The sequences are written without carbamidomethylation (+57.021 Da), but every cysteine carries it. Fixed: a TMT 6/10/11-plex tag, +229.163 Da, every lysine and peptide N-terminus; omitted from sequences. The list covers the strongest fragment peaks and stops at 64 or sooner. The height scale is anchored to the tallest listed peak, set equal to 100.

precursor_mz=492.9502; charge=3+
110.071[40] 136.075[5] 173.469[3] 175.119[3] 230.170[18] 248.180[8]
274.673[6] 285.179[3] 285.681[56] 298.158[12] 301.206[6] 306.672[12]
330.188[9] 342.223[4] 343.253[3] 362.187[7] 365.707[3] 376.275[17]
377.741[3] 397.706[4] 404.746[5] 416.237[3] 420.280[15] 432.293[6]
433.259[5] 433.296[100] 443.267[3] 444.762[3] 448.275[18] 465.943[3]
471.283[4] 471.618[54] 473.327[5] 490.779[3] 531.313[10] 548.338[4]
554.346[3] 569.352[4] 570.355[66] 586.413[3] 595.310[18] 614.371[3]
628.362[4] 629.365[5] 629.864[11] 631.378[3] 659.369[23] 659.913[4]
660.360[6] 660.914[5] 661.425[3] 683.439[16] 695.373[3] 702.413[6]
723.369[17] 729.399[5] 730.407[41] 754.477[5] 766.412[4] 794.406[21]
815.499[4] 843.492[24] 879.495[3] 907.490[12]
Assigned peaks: 376.275 (y1 +K); 433.296 (y2 +G); 570.355 (y3 +H); 285.681 (y3++); 683.439 (y4 +L); 342.223 (y4++); 754.477 (y5 +A); 377.741 (y5++); 301.206 (b1 +A); 448.275 (b2 +F); 595.310 (b3 +M(ox)); 723.369 (b4 +Q); 794.406 (b5 +A); 907.490 (b6 +L); 433.259 (y6-NH3++); 531.313 (b3-CH4SO); 659.369 (b4-CH4SO); 730.407 (b5-CH4SO); 843.492 (b6-CH4SO); 420.280 (a2); 695.373 (a4); 766.412 (a5); 879.495 (a6); 471.618 (p-CH4SO+++); 110.071 (imm(H)); 230.170 (whole tag)
Match: AFM(ox)QALHGK
Certainty: 99%
PTMs: oxidation on M3; Formula: C61[13C]8H111N15[15N]2O16S; Share of listed intensity explained: 76%; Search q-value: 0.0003; Protein match: Sterol 24-C-methyltransferase (CTHT_0006340, G0RYD9); Residues: 20-28; Organism: Chaetomium thermophilum; Residues the ladder does not order: none

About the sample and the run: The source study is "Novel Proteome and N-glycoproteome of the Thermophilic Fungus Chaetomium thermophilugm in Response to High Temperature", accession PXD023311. Sample source (organism): Thermochaetoides thermophila. Experimental condition: strain: CGMCC 3.17990; material: mycelium; medium: CCM medium; time: 3 days growth; temperature: 30, 50 and 55 °C mixed in one TMT set; fraction: 4. Proteins were proteolysed with trypsin. Acquisition: HCD on Q Exactive Plus.